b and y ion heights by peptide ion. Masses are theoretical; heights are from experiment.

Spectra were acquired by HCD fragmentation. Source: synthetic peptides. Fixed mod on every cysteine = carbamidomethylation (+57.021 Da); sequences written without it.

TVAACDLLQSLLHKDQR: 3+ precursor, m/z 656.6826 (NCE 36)
175.119 <170> <y1>
201.123 <683> <b2>
272.160 <212> <b3>
303.178 <999> <y2>
343.198 <30> <b4>
398.725 <7> <y6^2+>
418.204 <121> <y3>
455.267 <8> <y7^2+>
498.783 <42> <y8^2+>
503.228 <88> <b5>
546.299 <170> <y4>
562.812 <56> <y9^2+>
619.354 <81> <y10^2+>
675.896 <92> <y11^2+>
683.358 <329> <y5>
733.410 <80> <y12^2+>
796.442 <241> <y6>
813.425 <101> <y13^2+>
848.944 <64> <y14^2+>
884.462 <151> <y15^2+>
909.526 <112> <y7>
972.482 <10> <b9>
996.559 <308> <y8>
1124.617 <255> <y9>
1237.701 <145> <y10>
1350.785 <37> <y11>

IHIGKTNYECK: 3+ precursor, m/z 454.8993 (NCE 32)
147.113 <149> <y1>
251.150 <999> <b2>
300.128 <20> <y4^2+>
307.143 <556> <y2>
325.703 <7> <b6^2+>
357.150 <11> <y5^2+>
364.234 <143> <b3>
407.674 <7> <y6^2+>
421.256 <18> <b4>
436.186 <145> <y3>
471.721 <144> <y7^2+>
500.232 <502> <y8^2+>
528.777 <5> <b9^2+>
549.351 <11> <b5>
556.774 <455> <y9^2+>
599.249 <251> <y4>
608.793 <5> <b10^2+>
625.303 <157> <y10^2+>
650.398 <22> <b6>
713.292 <184> <y5>
764.441 <6> <b7>
814.340 <345> <y6>
942.435 <35> <y7>
999.456 <228> <y8>
1112.541 <23> <y9>

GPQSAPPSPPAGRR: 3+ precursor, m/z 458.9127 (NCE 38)
155.081 <272> <b2>
175.119 <338> <y1>
230.143 <6> <y4^2+>
278.669 <115> <y5^2+>
283.140 <80> <b3>
327.196 <482> <y6^2+>
331.220 <6> <y2>
370.172 <25> <b4>
370.712 <140> <y7^2+>
388.242 <14> <y3>
419.238 <503> <y8^2+>
441.209 <30> <b5>
467.764 <999> <y9^2+>
503.283 <147> <y10^2+>
546.799 <247> <y11^2+>
556.331 <201> <y5>
610.828 <97> <y12^2+>
653.384 <234> <y6>
740.416 <112> <y7>
837.469 <236> <y8>
934.522 <39> <y9>

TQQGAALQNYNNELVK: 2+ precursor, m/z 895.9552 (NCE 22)
147.113 <183> <y1>
230.114 <340> <b2>
246.181 <136> <y2>
358.172 <272> <b3>
359.265 <107> <y3>
415.194 <82> <b4>
486.231 <252> <b5>
488.308 <73> <y4>
557.268 <248> <b6>
602.351 <69> <y5>
653.344 <92> <y11^2+>
670.352 <286> <b7>
716.394 <168> <y6>
717.373 <50> <y13^2+>
781.402 <999> <y14^2+>
798.410 <197> <b8>
845.431 <56> <y15^2+>
879.457 <240> <y7>
912.453 <76> <b9>
993.500 <445> <y8>
1075.517 <74> <b10>
1121.559 <609> <y9>
1189.560 <30> <b11>
1234.643 <498> <y10>
1303.603 <18> <b12>
1305.680 <427> <y11>
1376.717 <99> <y12>
1432.645 <53> <b13>
1433.738 <363> <y13>
1545.729 <64> <b14>
1561.797 <160> <y14>
1644.798 <69> <b15>

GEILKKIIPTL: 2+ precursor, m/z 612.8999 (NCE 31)
132.102 <28> <y1>
187.071 <205> <b2>
233.150 <189> <y2>
300.155 <336> <b3>
330.202 <999> <y3>
413.239 <99> <b4>
443.286 <72> <y4>
463.326 <83> <y8^2+>
496.829 <38> <b9^2+>
519.868 <98> <y9^2+>
541.334 <26> <b5>
547.353 <75> <b10^2+>
669.429 <110> <b6>
684.465 <100> <y6>
782.513 <414> <b7>
812.560 <200> <y7>
895.598 <797> <b8>
925.644 <147> <y8>